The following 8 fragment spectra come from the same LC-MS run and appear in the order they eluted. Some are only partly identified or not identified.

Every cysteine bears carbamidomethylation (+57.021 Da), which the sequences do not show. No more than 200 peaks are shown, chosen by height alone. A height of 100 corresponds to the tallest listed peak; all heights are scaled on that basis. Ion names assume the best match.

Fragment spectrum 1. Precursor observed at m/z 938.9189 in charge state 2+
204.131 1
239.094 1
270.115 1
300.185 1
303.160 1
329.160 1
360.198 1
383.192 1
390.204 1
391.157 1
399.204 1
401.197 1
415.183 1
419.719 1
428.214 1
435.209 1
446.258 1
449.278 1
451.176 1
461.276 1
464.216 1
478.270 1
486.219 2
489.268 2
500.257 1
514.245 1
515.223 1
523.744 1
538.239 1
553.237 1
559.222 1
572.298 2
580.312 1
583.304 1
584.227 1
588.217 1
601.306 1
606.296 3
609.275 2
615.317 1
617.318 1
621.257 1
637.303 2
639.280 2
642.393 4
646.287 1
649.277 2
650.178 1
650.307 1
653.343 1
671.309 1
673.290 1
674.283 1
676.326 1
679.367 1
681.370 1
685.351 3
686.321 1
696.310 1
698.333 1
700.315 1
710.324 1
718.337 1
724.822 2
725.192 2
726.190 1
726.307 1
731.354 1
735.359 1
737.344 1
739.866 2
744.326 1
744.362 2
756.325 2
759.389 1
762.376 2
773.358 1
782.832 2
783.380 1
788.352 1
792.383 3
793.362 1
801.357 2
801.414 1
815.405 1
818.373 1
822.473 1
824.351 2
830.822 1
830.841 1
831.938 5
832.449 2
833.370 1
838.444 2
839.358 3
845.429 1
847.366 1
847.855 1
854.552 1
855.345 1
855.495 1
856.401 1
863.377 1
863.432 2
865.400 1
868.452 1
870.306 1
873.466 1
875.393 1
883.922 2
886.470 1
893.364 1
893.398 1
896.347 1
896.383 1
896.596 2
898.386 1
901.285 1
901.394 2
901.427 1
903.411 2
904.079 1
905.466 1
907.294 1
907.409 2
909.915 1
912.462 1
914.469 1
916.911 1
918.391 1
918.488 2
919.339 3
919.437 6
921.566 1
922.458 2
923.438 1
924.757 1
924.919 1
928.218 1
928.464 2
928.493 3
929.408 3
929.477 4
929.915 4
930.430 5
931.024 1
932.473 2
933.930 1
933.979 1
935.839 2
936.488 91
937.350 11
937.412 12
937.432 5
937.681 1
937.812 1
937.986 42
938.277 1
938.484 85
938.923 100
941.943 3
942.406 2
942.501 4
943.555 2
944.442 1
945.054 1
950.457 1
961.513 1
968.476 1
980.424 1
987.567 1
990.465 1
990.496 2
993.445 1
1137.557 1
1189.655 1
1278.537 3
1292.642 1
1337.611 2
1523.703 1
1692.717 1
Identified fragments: 486.22 b5; 621.26 y5-H2O; 639.28 y5; 696.31 y12(2+); 724.82 y13(2+); 801.36 b8; 863.38 y7; 903.41 y16(2+); 938.92 prec(2+); 1278.54 y11; 1692.72 y15
Ranking: {"ALEN[+0.9840]GLSDVNSHDAYDR": "tentative"}

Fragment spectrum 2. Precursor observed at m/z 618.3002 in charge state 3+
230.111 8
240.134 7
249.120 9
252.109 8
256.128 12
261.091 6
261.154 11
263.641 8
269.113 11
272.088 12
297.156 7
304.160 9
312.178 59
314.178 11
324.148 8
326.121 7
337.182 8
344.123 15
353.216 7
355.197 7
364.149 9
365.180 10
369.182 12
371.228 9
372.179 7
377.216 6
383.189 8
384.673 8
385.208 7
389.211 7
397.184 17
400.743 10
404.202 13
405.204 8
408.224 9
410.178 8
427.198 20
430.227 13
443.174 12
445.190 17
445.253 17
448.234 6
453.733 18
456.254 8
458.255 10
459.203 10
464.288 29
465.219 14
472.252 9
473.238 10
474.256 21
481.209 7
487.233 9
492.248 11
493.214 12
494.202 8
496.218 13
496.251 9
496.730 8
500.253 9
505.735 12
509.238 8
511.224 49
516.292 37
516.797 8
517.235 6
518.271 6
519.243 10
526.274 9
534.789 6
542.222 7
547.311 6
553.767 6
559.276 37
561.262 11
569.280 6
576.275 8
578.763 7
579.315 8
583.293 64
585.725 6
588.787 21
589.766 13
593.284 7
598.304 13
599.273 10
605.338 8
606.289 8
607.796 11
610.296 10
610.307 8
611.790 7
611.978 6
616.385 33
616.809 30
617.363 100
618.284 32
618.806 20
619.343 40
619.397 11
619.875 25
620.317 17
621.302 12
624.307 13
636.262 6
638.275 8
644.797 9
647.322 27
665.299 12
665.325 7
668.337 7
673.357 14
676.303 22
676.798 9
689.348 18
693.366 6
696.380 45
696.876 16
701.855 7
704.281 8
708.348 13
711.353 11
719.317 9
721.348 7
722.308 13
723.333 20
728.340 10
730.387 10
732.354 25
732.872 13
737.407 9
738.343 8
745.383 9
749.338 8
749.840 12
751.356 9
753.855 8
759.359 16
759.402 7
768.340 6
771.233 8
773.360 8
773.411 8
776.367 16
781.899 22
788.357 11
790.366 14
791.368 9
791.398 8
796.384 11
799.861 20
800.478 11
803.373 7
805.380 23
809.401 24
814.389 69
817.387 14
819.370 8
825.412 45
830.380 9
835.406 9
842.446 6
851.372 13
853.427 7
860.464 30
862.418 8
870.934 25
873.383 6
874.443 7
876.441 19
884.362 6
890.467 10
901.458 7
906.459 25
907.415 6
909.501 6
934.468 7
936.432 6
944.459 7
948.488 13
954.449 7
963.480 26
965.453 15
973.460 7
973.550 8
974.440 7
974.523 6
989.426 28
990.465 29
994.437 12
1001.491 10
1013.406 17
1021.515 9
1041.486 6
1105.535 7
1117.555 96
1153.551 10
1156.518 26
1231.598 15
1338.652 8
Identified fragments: 263.64 y4(2+); 272.09 b3-H2O; 312.18 y2; 385.21 int. IGVD; 410.18 y3-NH3; 427.20 y3; 430.23 y7(2+); 481.21 int. PGYY; 509.24 y4-NH3; 526.27 y4; 578.76 b10(2+); 583.29 y5; 588.79 y10(2+); 676.30 b6; 696.38 y6; 732.35 y12(2+); 773.36 b7; 781.90 y13(2+); 825.41 y14(2+); 830.38 b8; 1156.52 b10
Ranking: {"DSSVMRPGYYIGVDHR at M+1": "firm"}
PTMs: none | Chemical formula: C80H122N24O25S

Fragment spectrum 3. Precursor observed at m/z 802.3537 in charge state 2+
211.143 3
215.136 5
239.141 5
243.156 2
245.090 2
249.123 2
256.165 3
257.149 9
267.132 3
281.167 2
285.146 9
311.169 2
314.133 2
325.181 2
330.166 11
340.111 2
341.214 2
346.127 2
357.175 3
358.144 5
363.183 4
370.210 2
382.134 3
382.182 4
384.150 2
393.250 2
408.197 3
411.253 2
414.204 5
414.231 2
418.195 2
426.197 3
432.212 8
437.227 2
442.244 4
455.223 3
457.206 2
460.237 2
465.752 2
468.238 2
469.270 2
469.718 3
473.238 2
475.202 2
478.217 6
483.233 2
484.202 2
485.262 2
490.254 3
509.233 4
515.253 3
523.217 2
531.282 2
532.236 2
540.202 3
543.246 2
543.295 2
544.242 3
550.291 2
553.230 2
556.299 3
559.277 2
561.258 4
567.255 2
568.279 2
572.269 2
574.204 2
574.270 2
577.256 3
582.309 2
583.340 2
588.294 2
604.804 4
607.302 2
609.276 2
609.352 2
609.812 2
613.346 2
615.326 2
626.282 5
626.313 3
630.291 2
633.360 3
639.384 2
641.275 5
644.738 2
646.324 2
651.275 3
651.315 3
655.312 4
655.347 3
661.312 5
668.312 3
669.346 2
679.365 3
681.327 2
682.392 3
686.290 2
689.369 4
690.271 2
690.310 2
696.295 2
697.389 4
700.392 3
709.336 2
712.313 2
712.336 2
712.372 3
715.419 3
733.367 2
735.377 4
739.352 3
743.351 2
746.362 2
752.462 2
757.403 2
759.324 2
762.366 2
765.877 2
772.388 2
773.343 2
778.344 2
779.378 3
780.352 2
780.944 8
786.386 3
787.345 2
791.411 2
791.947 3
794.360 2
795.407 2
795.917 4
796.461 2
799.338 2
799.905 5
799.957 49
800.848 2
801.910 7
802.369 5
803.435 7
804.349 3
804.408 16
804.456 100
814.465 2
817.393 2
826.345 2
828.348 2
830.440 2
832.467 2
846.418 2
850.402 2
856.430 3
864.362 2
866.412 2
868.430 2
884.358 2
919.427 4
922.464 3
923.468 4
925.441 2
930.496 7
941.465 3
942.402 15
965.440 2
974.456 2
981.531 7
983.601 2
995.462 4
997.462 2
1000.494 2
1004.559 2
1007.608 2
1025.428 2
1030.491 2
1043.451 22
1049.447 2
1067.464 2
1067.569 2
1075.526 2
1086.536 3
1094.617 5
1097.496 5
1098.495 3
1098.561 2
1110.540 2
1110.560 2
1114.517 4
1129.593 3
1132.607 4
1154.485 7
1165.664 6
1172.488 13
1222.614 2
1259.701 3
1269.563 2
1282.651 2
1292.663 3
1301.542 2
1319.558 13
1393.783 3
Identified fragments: 257.15 a2; 267.13 b2-H2O; 285.15 b2; 363.18 y3; 414.20 b3-H2O; 432.21 b3; 478.22 y4; 543.25 b4-H2O; 561.26 b4; 641.28 y5; 651.28 y11-H2O(2+); 759.32 b6-H2O; 864.36 b7; 942.40 y8; 1025.43 y9-H2O; 1043.45 y9; 1154.49 y10-H2O; 1172.49 y10; 1301.54 y11-H2O; 1319.56 y11
Ranking: {"[+42.0106]-ELFETDSVYDSEK": "good"}
PTMs: acetylation on the N-terminus | Chemical formula: C70H102N14O29

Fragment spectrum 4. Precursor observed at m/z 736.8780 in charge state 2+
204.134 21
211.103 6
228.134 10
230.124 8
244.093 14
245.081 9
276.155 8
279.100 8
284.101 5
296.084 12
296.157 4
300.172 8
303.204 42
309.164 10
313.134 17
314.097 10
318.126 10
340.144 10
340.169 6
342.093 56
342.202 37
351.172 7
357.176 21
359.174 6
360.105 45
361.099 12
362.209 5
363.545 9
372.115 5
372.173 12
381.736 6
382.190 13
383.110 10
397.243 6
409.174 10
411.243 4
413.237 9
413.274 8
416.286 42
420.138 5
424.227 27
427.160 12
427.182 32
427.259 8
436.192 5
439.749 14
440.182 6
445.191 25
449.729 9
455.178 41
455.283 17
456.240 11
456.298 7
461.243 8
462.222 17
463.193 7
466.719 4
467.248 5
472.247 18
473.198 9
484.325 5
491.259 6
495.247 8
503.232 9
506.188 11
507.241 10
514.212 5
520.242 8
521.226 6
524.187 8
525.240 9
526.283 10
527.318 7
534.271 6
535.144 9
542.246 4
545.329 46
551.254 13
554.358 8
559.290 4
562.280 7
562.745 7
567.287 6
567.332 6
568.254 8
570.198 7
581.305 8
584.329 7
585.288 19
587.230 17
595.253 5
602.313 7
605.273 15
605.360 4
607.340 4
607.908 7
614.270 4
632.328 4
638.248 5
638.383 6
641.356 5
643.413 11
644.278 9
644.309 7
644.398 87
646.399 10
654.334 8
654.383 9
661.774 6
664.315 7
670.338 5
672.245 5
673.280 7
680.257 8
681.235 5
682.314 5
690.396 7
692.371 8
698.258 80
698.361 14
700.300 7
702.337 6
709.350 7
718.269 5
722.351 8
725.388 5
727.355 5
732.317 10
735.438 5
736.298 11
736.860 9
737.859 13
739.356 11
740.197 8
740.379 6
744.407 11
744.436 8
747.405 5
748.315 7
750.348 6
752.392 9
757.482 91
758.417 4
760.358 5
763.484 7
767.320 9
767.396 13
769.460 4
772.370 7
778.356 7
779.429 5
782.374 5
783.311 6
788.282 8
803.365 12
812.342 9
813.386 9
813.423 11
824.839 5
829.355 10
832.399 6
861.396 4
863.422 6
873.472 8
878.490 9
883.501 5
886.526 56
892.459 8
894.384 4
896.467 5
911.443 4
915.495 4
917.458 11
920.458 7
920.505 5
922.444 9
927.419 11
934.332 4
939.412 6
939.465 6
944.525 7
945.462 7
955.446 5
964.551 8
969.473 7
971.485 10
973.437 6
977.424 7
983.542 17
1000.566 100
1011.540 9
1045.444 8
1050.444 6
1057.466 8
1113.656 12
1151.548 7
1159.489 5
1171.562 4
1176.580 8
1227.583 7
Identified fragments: 204.13 y2; 228.13 int. LN; 244.09 int. NE; 303.20 y3; 342.09 b3-H2O; 342.20 int. EIV; 357.18 int. LNE; 360.11 b3; 416.29 y4; 455.18 b4-H2O; 455.28 int. IVQ[+0.9840]L; 545.33 y5; 570.20 b5-NH3; 587.23 b5; 644.40 y6; 698.26 b6-H2O; 757.48 y7; 829.36 b7; 886.53 y8; 983.54 y9-NH3; 1000.57 y9; 1057.47 b9; 1113.66 y10
Ranking: {"EDDLNEIVQ[+0.9840]LVGK": "firm"}
PTMs: deamidation on Q9 | Chemical formula: C63H105N15O25

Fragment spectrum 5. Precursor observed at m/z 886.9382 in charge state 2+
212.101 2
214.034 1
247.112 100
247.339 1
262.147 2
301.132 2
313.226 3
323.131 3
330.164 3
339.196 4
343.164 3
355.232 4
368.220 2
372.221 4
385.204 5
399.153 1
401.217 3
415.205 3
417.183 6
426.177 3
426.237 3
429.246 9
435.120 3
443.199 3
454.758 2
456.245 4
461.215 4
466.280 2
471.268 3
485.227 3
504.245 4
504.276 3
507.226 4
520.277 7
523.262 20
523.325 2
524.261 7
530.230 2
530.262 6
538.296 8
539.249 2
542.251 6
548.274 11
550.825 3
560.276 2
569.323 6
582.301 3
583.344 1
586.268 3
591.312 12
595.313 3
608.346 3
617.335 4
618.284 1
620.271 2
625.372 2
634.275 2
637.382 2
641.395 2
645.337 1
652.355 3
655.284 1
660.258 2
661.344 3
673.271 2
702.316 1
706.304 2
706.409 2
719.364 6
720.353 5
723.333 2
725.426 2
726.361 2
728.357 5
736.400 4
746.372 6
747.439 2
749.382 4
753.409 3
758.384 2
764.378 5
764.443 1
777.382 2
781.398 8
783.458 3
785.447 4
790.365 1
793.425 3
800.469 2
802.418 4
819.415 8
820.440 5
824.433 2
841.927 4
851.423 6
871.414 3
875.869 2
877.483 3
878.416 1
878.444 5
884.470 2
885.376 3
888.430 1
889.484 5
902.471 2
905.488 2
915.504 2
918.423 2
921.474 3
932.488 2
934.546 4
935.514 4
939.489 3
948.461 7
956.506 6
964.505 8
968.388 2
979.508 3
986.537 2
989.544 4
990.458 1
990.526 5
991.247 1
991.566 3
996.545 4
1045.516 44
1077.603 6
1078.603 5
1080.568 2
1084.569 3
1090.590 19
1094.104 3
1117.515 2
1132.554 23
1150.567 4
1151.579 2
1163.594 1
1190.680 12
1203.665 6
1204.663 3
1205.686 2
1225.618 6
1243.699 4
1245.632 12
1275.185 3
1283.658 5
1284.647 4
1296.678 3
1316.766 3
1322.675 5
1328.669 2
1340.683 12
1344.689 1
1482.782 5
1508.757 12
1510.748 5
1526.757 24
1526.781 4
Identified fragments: 247.11 y2; 401.22 b4-H2O; 520.28 a5; 530.26 b5-H2O; 538.30 int. PIQAQ; 548.27 b5; 645.34 b6; 728.36 b7-H2O; 746.37 b7; 878.42 prec-NH3(2+); 956.51 b9; 1084.57 b10; 1225.62 y11; 1283.66 b12; 1322.68 b13-H2O; 1340.68 b13; 1508.76 b14-H2O; 1526.76 b14
Ranking: {"LGFTEPTPIQAQGWPM": "good"}
PTMs: none | Chemical formula: C82H121N19O23S

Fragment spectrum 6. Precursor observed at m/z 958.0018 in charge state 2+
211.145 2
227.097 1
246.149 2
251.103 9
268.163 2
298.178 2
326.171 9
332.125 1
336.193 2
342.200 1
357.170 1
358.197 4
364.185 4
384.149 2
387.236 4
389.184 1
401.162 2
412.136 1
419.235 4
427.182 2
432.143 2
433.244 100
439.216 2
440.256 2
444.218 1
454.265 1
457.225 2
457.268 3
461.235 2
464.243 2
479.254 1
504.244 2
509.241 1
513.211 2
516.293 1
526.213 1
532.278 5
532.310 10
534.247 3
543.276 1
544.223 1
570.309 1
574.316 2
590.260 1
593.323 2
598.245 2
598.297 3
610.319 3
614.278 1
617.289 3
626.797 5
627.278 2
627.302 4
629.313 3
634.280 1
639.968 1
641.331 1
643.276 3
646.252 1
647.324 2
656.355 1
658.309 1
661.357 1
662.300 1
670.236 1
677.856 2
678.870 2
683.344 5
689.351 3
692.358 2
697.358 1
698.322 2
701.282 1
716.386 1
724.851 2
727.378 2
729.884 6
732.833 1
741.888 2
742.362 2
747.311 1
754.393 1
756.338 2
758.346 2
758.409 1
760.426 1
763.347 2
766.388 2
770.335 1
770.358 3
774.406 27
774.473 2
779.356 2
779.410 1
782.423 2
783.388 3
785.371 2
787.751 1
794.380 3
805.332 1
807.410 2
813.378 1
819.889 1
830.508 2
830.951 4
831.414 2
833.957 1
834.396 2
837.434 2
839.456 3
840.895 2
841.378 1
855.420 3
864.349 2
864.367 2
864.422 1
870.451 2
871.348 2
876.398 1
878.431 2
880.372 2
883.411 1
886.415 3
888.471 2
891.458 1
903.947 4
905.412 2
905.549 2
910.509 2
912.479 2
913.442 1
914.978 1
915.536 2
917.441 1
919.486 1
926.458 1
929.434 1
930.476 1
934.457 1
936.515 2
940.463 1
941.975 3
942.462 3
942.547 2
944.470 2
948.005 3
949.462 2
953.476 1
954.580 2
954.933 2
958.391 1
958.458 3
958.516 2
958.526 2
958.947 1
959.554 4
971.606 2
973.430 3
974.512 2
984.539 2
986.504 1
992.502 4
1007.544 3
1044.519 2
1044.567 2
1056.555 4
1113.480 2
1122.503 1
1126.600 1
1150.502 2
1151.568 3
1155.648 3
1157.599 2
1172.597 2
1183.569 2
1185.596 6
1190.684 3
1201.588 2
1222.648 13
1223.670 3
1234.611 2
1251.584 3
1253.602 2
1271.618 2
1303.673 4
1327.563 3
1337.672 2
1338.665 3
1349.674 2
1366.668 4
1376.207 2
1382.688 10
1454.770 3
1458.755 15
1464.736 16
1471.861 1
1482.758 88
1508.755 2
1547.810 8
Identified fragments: 211.15 int. PI; 268.16 int. PLG; 298.18 b3; 336.19 y3; 433.24 y4; 532.31 y5; 610.32 b6; 689.35 b7-H2O; 974.51 y9; 1183.57 b11; 1253.60 b12-NH3; 1366.67 b13-NH3; 1454.77 a14; 1464.74 b14-H2O; 1482.76 b14
Ranking: {"SPIPNTPSFNQSLVPLGF": "fair"}

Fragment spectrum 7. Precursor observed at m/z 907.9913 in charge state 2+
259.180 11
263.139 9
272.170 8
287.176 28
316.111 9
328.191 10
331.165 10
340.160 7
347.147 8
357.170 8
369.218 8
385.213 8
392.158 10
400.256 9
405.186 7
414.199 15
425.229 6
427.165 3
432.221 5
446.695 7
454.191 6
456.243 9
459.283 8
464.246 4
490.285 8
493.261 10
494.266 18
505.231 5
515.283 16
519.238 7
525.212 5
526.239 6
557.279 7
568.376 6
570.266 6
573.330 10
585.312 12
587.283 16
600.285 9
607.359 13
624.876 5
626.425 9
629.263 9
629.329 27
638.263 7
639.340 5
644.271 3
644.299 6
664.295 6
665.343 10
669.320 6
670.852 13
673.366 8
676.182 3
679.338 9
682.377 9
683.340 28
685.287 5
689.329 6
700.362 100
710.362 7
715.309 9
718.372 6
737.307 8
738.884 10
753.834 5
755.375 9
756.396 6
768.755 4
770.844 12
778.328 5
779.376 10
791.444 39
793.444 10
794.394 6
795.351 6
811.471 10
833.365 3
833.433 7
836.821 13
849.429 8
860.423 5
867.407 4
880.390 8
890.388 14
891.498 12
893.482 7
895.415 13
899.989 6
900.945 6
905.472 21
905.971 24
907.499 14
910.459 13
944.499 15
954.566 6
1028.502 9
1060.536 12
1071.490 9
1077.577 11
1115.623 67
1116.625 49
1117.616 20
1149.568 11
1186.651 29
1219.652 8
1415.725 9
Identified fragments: 259.18 a2; 287.18 b2; 400.26 b3; 414.20 int. IDNA; 494.27 y4; 515.28 b4; 585.31 y11-NH3(2+); 607.36 y5; 629.33 b5; 683.34 b6-NH3; 700.36 b6; 756.40 y14-NH3(2+); 791.44 y7; 893.48 b8-NH3; 905.47 y8; 1115.62 y10; 1116.63 y10+i; 1186.65 y11; 1415.73 y13
Ranking: {"[+26.0157]-LFIDNAPLNPSIATFR": "good"}
PTMs: an acetaldehyde adduct on the N-terminus

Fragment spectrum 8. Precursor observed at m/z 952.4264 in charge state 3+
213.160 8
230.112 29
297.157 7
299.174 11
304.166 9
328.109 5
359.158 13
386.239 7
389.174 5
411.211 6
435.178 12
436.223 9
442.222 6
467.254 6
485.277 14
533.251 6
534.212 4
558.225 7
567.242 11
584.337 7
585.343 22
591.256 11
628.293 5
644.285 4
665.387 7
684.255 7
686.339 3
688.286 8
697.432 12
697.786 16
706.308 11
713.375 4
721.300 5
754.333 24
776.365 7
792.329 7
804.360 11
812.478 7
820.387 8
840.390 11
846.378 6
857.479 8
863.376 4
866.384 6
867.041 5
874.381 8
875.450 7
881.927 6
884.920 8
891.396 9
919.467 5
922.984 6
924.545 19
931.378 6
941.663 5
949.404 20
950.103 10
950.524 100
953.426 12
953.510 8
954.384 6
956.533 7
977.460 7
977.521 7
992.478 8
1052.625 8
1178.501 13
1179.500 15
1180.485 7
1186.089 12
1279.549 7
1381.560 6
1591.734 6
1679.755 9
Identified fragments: 230.11 y2; 299.17 b3; 359.16 y3; 688.29 b7-NH3; 792.33 b8; 863.38 b9; 1178.50 y10; 1179.50 y10+i; 1279.55 b13
Ranking: {"ANLMM[+15.9949]GASAGDMLDLVAPMEEFSVEPN": "tentative", "ANLM[+15.9949]MGASAGDMLDLVAPMEEFSVEPN": "tentative"}

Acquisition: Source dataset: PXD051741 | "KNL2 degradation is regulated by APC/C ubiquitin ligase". Species sampled: Arabidopsis thaliana. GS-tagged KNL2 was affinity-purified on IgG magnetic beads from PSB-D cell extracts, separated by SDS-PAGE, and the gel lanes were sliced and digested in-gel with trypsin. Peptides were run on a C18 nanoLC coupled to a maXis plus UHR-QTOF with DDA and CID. Sample conditions: extract: IgG bead affinity purification, in-gel tryptic digest. Proteolysis was carried out with trypsin. For these measurements the instrument was maXis.